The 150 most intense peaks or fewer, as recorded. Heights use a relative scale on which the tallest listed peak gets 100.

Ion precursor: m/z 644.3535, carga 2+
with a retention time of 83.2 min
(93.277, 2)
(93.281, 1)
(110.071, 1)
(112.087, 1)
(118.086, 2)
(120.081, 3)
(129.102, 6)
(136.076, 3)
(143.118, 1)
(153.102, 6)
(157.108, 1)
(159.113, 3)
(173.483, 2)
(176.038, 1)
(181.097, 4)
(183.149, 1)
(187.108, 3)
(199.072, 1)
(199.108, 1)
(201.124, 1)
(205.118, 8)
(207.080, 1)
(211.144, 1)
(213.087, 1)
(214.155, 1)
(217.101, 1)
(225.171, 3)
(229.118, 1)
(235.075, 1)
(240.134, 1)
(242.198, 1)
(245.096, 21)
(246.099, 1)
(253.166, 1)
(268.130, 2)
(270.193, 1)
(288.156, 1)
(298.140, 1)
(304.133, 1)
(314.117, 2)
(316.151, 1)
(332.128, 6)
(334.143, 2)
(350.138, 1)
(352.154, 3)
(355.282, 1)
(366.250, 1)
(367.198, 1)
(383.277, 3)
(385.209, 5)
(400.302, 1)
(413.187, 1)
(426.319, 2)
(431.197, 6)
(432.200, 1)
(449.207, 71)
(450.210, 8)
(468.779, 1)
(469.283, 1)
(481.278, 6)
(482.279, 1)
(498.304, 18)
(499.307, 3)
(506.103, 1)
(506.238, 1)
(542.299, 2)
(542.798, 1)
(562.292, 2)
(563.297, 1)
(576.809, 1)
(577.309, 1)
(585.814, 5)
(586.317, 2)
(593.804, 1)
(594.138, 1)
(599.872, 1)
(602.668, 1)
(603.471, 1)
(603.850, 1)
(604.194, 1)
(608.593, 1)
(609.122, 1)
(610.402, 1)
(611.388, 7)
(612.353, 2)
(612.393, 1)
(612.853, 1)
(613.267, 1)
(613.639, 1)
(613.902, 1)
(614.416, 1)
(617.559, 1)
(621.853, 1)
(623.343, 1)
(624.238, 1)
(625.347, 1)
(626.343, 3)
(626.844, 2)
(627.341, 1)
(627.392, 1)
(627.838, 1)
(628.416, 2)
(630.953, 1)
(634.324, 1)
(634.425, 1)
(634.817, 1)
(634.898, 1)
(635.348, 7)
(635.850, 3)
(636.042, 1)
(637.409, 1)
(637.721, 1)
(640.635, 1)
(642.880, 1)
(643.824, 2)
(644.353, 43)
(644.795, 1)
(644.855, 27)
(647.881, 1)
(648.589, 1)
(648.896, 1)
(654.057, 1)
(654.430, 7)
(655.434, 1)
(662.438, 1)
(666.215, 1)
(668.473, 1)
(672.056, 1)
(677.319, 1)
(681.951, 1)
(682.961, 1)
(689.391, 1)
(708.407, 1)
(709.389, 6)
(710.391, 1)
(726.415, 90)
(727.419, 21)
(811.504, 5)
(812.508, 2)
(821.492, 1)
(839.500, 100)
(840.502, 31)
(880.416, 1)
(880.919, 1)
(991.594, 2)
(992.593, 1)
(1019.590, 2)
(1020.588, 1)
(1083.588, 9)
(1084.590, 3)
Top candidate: RLLDLDIPM[Oxidation]SV
Assignment confidence: possible, 50%
Next best: RILDIDIPM[Oxidation]SV - possible, 50%
Leucine and isoleucine cannot be told apart here.
Peak labels, assuming the first: 839.50 [b7], 726.42 [b6], 449.21 [y4], 644.35 [precursor++], 840.50 [b7 isotope], 644.86 [precursor++ isotope], 245.10 [internal PM[Oxidation]], 727.42 [b6 isotope], 498.30 [b4], 1083.59 [b9], 450.21 [y4 isotope], 205.12 [y2], 635.35 [precursor-H2O++], 611.39 [b5], 332.13 [internal PM[Oxidation]S], 481.28 [b4-NH3], 709.39 [b6-NH3], 431.20 [y4-H2O], 385.21 [y4-CH4SO], 811.50 [a7], 585.81 [b10++], 635.85 [precursor-H2O++ isotope], 352.15 [y3], 1084.59 [b9 isotope], 499.31 [b4 isotope], 187.11 [y2-H2O], 383.28 [b3], 562.29 [y5], 586.32 [b10++ isotope], 314.12 [internal PM[Oxidation]S-H2O], 1019.59 [b9-CH4SO], 334.14 [y3-H2O], 542.30 [b9++], 118.09 [y1], 612.35 [precursor-CH4SO++], 812.51 [a7 isotope], 235.08 [internal M[Oxidation]S], 217.10 [internal PM[Oxidation]-CO], 576.81 [b10-H2O++], 677.32 [y6], 246.10 [internal PM[Oxidation] isotope], 612.85 [precursor-CH4SO++ isotope], 253.17 [b2-NH3], 710.39 [b6-NH3 isotope], 542.80 [b9++ isotope], 612.39 [b5 isotope], 112.09 [immonium R-NH3], 1020.59 [b9-CH4SO isotope], 201.12 [internal LD-CO], 821.49 [b7-H2O], 183.15 [internal IP-CO], 229.12 [internal LD], 432.20 [y4-H2O isotope], 563.30 [y5 isotope], 355.28 [a3], 708.41 [b6-H2O], 288.16 [y3-CH4SO], 469.28 [b8++ isotope], 242.20 [a2], 366.25 [b3-NH3], 270.19 [b2], 482.28 [b4-NH3 isotope], 468.78 [b8++], 211.14 [internal IP], 577.31 [b10-H2O++ isotope], 207.08 [internal M[Oxidation]S-CO]

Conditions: The sample under study is from Homo sapiens. Conditions of this sample: run type: fraction series; strain: SK-N-MC expressing HLA-A*02:01; material: cells; health: Ewing sarcoma; treatment: interferon gamma; dose: 100 IU/mL; time: 24 h; extract: HLA class I peptides (bb7.2 immunoprecipitation); fraction: 5. The experiment did not involve protease digestion of the sample. Acquisition: HCD on Orbitrap Fusion.